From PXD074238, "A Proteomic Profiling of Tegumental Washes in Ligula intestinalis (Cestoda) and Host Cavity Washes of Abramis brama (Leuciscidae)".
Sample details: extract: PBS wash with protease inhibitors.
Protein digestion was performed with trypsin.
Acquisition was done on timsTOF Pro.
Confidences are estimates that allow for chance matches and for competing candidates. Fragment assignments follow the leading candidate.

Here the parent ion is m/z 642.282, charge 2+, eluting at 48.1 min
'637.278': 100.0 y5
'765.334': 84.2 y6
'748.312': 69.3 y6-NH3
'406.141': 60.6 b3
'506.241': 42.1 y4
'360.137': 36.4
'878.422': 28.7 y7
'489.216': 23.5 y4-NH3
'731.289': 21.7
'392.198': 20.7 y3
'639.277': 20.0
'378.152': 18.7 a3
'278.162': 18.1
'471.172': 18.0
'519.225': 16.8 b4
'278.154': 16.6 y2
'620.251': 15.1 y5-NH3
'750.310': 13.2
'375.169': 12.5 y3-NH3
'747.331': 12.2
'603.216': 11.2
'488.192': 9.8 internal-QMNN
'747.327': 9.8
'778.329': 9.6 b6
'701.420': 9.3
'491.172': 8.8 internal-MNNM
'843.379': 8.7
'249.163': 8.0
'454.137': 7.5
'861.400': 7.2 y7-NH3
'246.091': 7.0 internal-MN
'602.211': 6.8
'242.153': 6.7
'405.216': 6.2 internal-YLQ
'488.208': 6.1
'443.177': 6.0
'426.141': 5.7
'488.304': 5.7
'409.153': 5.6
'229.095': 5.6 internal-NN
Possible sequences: {"(-17.03)-QMYLQMNNMK": "very high, 99%"}
Monoisotopic mass: 1282.5508 Da | Order not shown by the fragments: Q1-Y3, M9-K10